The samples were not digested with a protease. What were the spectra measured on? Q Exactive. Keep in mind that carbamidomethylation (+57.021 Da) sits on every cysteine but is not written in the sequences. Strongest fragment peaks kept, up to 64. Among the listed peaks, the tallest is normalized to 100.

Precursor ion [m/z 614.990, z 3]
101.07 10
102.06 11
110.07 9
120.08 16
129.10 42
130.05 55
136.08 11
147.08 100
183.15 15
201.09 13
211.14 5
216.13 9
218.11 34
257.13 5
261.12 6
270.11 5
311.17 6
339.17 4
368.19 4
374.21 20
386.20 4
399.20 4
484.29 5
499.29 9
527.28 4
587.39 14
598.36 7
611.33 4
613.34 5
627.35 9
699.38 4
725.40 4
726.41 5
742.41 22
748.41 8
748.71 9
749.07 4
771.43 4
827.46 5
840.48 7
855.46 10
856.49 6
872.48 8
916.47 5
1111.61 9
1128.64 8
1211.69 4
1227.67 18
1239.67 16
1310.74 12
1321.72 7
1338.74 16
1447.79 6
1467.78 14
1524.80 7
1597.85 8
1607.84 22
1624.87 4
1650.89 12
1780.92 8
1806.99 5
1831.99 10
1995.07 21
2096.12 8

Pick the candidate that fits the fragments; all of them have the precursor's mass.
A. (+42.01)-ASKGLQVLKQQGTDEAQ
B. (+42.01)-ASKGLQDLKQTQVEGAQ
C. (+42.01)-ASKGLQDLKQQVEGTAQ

Answer: C

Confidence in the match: confident
Identified fragments: 147.08 (y1) | 218.11 (y2) | 201.09 (b2) | 386.20 (b4) | 499.29 (b5) | 627.35 (b6) | 855.46 (b8) | 1111.61 (b10) | 1239.67 (b11) | 1338.74 (b12) | 1467.78 (b13) | 1524.80 (b14) | 130.05 (y1-NH3) | 1624.87 (y15-H2O) | 311.17 (b3-H2O) | 368.19 (b4-H2O) | 611.33 (b11-H2O 2+) | 1321.72 (b12-NH3) | 1607.84 (b15-H2O) | 827.46 (a8) | 1310.74 (a12) | 216.13 (int SK) | 257.13 (int QQ) | 484.29 (int KQQV) | 102.06 (immonium E)